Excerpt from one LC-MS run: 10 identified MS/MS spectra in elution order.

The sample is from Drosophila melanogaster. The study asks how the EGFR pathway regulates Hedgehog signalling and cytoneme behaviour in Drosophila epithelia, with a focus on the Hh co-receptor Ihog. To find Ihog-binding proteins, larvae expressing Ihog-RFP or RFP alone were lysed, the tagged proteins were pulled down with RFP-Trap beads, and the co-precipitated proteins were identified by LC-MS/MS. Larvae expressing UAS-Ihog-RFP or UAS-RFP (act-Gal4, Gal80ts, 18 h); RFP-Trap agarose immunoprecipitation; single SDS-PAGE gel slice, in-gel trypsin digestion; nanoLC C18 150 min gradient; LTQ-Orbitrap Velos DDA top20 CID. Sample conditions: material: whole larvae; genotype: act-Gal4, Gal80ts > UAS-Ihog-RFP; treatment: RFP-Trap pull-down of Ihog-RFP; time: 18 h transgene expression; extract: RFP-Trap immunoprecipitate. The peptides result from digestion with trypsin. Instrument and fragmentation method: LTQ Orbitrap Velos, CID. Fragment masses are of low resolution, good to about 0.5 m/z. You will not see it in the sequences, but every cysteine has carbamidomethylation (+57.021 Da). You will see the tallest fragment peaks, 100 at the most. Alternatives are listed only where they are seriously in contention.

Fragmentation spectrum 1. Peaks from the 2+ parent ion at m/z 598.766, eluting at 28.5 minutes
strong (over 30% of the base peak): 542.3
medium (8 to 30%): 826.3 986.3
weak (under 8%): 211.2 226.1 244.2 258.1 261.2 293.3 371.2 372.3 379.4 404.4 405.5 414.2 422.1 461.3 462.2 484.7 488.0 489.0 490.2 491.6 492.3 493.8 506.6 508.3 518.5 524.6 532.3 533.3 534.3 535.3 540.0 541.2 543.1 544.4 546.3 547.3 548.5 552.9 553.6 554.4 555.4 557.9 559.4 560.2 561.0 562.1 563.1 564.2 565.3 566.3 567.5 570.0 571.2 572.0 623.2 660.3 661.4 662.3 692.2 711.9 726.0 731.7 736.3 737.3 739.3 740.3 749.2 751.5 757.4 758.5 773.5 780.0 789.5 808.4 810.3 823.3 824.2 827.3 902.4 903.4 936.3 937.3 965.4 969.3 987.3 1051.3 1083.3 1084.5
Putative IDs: {"LPCSYDAENK": "confident, 99%"}
Calculated monoisotopic mass: 1195.5179 Da; Protein: RE54693p (Acsx5, Q9VGC5); Measured neutral mass: 1195.517 Da
Annotated peaks: y2 261.2, y4 461.3, y6 739.3, y7 826.3, y8 986.3, y8^2 493.8, y9 1083.3, y9^2 542.3, b3 371.2, b6 736.3, b8 936.3, y4 M+1 462.2, b6 M+1 737.3, y6 M+1 740.3, y7 M+1 827.3, b8 M+1 937.3, y8 M+1 987.3, y9 M+1 1084.5

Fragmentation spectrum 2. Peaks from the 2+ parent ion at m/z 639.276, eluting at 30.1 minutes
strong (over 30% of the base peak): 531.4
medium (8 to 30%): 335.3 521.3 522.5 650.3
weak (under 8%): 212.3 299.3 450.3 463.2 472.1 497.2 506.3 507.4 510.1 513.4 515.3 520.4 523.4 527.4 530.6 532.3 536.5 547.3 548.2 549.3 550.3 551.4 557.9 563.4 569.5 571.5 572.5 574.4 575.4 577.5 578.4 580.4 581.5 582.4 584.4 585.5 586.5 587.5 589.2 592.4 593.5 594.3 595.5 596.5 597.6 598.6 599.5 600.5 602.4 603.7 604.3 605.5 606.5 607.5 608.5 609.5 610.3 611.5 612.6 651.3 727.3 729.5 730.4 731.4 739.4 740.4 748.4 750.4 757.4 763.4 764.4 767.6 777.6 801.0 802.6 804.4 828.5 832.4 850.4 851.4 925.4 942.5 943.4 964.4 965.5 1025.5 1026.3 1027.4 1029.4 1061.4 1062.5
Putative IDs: {"DTPNSLEADCR": "confident, 99%"}
Calculated monoisotopic mass: 1276.5354 Da; Protein: Golgi complex-localized glycoprotein 1, isoform B (Glg1, M9PIG4); Measured neutral mass: 1276.537 Da
Annotated peaks: y2 335.3, y3 450.3, y4 521.3, y5 650.3, y6 763.4, y7 850.4, y8 964.4, y9 1061.4, y9^2 531.4, b5 515.3, b7 757.4, b9 943.4, y9-18^2 522.5, b6-18 610.3, b7-18 739.4, b6-18 M+1 611.5, y5 M+1 651.3, y6 M+1 764.4, y7 M+1 851.4, y8 M+1 965.5, y9 M+1 1062.5

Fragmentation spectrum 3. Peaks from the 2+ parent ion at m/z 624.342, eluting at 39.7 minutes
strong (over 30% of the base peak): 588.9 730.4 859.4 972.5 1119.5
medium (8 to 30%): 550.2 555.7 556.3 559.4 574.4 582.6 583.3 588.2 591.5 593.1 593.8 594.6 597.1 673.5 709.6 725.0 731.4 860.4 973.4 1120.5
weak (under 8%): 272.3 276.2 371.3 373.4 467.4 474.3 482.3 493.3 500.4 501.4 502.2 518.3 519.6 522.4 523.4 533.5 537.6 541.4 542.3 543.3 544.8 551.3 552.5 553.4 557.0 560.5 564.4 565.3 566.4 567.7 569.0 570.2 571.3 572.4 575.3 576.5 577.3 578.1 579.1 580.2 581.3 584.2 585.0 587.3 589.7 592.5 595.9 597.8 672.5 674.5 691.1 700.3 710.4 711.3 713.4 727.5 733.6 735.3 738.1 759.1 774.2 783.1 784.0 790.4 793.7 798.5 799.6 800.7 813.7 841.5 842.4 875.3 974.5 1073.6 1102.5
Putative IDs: {"KFLENGGEVVR": "confident, 98%"}
Calculated monoisotopic mass: 1246.6670 Da; Measured neutral mass: 1246.669 Da
Annotated peaks: y3 373.4, y5 559.4, y7 730.4, y8 859.4, y9 972.5, y10 1119.5, b2 276.2, b4 518.3, b10 1073.6, y5-18 541.4, y8-18 841.5, b3-18 371.3, b4-18 500.4, y7 M+1 731.4, y8 M+1 860.4, y9 M+1 973.4, y10 M+1 1120.5

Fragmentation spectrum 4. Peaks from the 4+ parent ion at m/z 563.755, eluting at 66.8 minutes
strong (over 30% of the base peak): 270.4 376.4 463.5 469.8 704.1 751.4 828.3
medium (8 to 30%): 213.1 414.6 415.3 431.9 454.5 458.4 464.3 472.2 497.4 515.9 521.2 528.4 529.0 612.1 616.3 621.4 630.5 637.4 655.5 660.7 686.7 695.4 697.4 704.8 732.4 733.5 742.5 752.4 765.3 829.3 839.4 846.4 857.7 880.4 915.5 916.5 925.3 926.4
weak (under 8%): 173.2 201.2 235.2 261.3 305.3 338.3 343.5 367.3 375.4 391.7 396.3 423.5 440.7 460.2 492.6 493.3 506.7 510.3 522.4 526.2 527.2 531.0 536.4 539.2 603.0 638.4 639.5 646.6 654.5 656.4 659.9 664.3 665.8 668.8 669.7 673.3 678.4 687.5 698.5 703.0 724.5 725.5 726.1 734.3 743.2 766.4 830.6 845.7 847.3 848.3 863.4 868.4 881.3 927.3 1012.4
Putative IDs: {"EFHYGPDPSNDIEPDPHTGK": "confident, 99%"}
Calculated monoisotopic mass: 2250.9818 Da; Protein: Endoplasmic reticulum protein 44, isoform A (ERp44, Q95TL8); Measured neutral mass: 2250.991 Da
Annotated peaks: y3 305.3, y5 539.2, y5^2 270.4, y6 654.5, y7 751.4, y7^2 376.4, y8 880.4, y9^2 497.4, y11^2 612.1, y12^2 655.5, y13^2 704.1, y13^3 469.8, b7 846.4, b8^2 472.2, b9^2 515.9, b11^2 630.5, b12^2 686.7, b15^2 857.7, y5-18 521.2, y6-17 637.4, b5-18 616.3, b7-18 828.3, b8-18 925.3, b11-18^2 621.4, b13-18^2 742.5, a8 915.5, y7 M+1 752.4, b7-18 M+1 829.3, b7 M+1 847.3, y8 M+1 881.3, b8-18 M+1 926.4

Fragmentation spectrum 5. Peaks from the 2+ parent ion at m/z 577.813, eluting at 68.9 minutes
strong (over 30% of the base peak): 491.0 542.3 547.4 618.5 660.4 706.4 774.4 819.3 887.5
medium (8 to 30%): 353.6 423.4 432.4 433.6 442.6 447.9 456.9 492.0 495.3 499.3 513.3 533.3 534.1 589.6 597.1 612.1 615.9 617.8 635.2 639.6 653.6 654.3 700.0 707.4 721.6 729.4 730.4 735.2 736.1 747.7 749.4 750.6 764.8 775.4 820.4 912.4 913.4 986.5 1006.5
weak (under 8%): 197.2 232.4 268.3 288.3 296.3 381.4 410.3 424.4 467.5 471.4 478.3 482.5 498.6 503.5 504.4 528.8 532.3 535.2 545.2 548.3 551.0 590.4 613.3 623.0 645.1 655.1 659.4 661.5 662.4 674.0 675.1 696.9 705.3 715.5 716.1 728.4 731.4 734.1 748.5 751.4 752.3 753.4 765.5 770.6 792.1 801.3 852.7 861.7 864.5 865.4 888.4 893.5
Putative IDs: {"APVINLDAEGR": "confident, 99%"}
Calculated monoisotopic mass: 1153.6091 Da; Protein: LP01339p (Dmel\CG10814, Q7K4A8); Measured neutral mass: 1153.611 Da
Annotated peaks: y2 232.4, y4 432.4, y5 547.4, y6 660.4, y7 774.4, y8 887.5, y9 986.5, y10^2 542.3, b3 268.3, b4 381.4, b5 495.3, b5-17 478.3, b6-18 590.4, b7-18 705.3, b7-17 706.4, y5 M+1 548.3, y6 M+1 661.5, b7-17 M+1 707.4, y7 M+1 775.4, y8 M+1 888.4

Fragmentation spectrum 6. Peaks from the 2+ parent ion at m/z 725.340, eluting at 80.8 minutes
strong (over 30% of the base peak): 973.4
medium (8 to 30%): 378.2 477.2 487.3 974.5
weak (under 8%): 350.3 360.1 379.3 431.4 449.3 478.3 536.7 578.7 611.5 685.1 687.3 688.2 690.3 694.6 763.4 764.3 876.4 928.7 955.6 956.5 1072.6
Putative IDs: {"DDFVPLGNCSPTK": "probable, 90%"}
Calculated monoisotopic mass: 1448.6606 Da; Protein: Interference hedgehog (ihog, Q9VM64); Measured neutral mass: 1448.665 Da
Annotated peaks: y7 763.4, y9 973.4, y9^2 487.3, y10 1072.6, y10^2 536.7, b3 378.2, b4 477.2, b6 687.3, b3-18 360.1, a4 449.3, b3 M+1 379.3, b4 M+1 478.3, y7 M+1 764.3, y9 M+1 974.5

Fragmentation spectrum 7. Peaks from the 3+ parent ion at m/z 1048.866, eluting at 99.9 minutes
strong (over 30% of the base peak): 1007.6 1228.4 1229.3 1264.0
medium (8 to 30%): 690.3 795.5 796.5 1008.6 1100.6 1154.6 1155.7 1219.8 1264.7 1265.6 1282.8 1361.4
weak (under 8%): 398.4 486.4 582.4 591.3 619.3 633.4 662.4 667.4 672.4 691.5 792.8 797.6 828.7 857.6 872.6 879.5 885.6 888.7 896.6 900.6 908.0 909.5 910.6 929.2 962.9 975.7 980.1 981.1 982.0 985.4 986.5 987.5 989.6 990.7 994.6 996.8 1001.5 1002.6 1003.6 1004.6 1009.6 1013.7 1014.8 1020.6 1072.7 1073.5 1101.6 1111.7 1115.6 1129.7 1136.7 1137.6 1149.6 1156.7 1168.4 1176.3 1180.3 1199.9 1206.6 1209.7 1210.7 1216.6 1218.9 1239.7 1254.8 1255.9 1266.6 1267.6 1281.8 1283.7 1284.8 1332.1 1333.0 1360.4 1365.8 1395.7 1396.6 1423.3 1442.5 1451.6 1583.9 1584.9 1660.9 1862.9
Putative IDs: {"GFGYGHAPTLVSTSGESTIQFPDGRPLAGPK": "confident, 99%"}
Calculated monoisotopic mass: 3143.5676 Da; Protein: Muscle LIM protein Mlp84B (Mlp84B, Q24400); Measured neutral mass: 3143.576 Da
Annotated peaks: y6 582.4, y8 795.5, y10 1007.6, y11 1154.6, y12 1282.8, y15 1583.9, y17^2 885.6, y24^2 1228.4, y25^2 1264.0, b6 619.3, b7 690.3, b10 1001.5, b11 1100.6, b19 1862.9, y10-18 989.6, y11-17 1137.6, y12-18 1264.7, b7-18 672.4, b7 M+1 691.5, y8 M+1 796.5, b10 M+1 1002.6, y10 M+1 1008.6, y12 M+1 1283.7, y15 M+1 1584.9

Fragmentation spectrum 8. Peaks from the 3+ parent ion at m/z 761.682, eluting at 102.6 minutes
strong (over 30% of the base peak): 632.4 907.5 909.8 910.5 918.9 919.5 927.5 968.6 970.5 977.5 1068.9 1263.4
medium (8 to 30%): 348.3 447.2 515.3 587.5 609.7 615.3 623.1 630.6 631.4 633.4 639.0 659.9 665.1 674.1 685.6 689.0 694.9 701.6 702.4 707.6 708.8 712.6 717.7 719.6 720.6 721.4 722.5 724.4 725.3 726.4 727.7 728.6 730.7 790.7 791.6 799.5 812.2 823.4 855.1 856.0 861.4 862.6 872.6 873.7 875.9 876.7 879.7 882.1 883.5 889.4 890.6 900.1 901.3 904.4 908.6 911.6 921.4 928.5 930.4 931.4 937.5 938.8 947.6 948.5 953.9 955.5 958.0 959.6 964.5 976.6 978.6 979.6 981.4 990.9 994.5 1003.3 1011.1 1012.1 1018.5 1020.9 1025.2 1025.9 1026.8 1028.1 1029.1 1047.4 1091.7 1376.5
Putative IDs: {"NQGCGSQESVTDIFQNAVNSK": "probable, 90%"}
Calculated monoisotopic mass: 2282.0233 Da; Measured neutral mass: 2282.024 Da
Annotated peaks: y3 348.3, y4 447.2, y6 632.4, y8 907.5, b8 861.4, b9 948.5, b10 1047.4, b12 1263.4, b13 1376.5, b13^2 689.0, b16^2 883.5, b17^2 918.9, b18^2 968.6, b20^2 1068.9, b9-18 930.4, b17-18^2 909.8, y6 M+1 633.4, y8 M+1 908.6, b9-18 M+1 931.4

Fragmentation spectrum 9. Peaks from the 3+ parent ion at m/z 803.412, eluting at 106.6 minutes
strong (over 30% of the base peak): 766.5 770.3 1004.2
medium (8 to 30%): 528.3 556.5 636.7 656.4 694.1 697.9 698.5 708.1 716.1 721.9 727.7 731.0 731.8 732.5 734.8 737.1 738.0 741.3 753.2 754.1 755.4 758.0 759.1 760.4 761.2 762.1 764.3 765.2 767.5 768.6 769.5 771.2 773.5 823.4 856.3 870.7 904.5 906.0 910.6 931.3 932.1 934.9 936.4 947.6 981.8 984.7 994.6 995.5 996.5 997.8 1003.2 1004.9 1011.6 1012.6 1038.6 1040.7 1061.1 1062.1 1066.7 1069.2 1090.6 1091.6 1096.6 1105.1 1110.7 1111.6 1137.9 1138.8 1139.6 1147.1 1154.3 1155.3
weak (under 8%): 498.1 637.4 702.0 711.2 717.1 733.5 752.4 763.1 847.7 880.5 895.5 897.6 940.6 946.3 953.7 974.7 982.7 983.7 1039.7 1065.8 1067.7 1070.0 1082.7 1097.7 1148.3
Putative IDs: {"WGPRPTEVAYDAEGLPIFHPR": "probable, 95%"}
Calculated monoisotopic mass: 2407.2073 Da; Protein: Mf5 protein (Mf, Q9VFC7); Measured neutral mass: 2407.214 Da
Annotated peaks: y4 556.5, y6 766.5, y9 1065.8, y12^2 708.1, y20^2 1111.6, b9 994.6, b13^2 737.1, b16^2 870.7, b19^2 1069.2, y6 M+1 767.5

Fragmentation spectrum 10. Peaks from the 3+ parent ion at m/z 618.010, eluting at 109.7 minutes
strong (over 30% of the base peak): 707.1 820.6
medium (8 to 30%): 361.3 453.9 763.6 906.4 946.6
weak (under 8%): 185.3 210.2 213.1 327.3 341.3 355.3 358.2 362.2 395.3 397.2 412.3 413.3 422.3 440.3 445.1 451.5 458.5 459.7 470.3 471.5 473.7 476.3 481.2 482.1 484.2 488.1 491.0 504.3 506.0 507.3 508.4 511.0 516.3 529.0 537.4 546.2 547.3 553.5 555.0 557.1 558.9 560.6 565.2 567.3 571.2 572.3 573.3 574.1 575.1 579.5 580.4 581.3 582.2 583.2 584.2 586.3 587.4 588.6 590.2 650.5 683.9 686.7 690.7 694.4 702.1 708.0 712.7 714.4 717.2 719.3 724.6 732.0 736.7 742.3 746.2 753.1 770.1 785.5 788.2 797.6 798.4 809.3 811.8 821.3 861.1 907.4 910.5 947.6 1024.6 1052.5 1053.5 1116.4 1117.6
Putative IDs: {"LVNLPAKPIPDAFDWR": "confident, 99%"}
Calculated monoisotopic mass: 1851.0043 Da; Protein: RH39096p (CtsK2, A1ZAU4); Measured neutral mass: 1851.008 Da
Annotated peaks: y2 361.3, y5 694.4, y6 809.3, y7 906.4, y7^2 453.9, y9 1116.4, y12^2 707.1, y13^2 763.6, y14^2 820.6, b2 213.1, b3 327.3, b4 440.3, b9 946.6, b4-18 422.3, a4 412.3, y2 M+1 362.2, y7 M+1 907.4, b9 M+1 947.6, y9 M+1 1117.6